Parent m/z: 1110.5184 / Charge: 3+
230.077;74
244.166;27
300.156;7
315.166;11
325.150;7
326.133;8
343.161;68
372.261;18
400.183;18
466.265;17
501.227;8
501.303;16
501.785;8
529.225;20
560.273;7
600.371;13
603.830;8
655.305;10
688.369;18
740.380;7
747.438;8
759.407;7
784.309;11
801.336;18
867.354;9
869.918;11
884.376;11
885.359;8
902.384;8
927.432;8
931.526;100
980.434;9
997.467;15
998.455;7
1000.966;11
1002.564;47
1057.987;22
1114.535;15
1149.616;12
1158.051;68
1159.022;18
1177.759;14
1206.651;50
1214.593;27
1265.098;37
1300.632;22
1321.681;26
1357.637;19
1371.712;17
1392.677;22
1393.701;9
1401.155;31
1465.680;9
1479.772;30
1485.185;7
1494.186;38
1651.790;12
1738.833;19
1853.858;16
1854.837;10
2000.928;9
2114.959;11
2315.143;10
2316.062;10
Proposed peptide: NDLGESNATISLNFDSGDSADGFAPSFVEKPK (0.99)
Modified residues: none
Chemical formula: C144H217N37O54
Error: -1.1 ppm
Share of listed intensity explained: 85%
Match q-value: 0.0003
Species: Psylliodes chrysocephalus
Precursor neutral mass: 3328.533 Da
Order taken from the database: N1-D2, G17-D18, S19-A20, G22-F23, P25-S26, P31-K32
Peak identities:
- b2, 230.077
- y2, 244.166
- internal LGE, 300.156
- a3, 315.166
- b3-H2O, 325.150
- b3-NH3, 326.133
- b3, 343.161
- y3, 372.261
- b4, 400.183
- y8 2+, 466.265
- a5, 501.227
- y4, 501.303
- y9 2+, 501.785
- b5, 529.225
- internal PSFVE, 560.273
- y5, 600.371
- y11 2+, 603.830
- internal PSFVEK, 688.369
- y14 2+, 740.380
- y6, 747.438
- b8-NH3, 784.309
- b8, 801.336
- y17 2+, 869.918
- b9-H2O, 884.376
- b9-NH3, 885.359
- b9, 902.384
- y18 2+, 927.432
- y8, 931.526
- b10-H2O, 997.467
- y19 2+, 1000.966
- y9, 1002.564
- y20 2+, 1057.987
- y21 2+, 1114.535
- y22 2+, 1158.051
- y11, 1206.651
- y23 2+, 1214.593
- y24 2+, 1265.098
- y25 2+, 1300.632
- y12, 1321.681
- y26 2+, 1357.637
- y27 2+, 1401.155
- y28 2+, 1465.680
- y29-H2O 2+, 1485.185
- y29 2+, 1494.186
- y16, 1651.790
- y17, 1738.833
- y18, 1853.858
- y19, 2000.928
- y20, 2114.959

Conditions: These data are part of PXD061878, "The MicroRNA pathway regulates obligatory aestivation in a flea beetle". Organism of origin: Psylliodes chrysocephalus. Conditions of this sample: material: whole body, adult females (pool of 4). Proteins were cut into peptides with trypsin. The peptide ions were fragmented by HCD; the mass spectrometer was Q Exactive.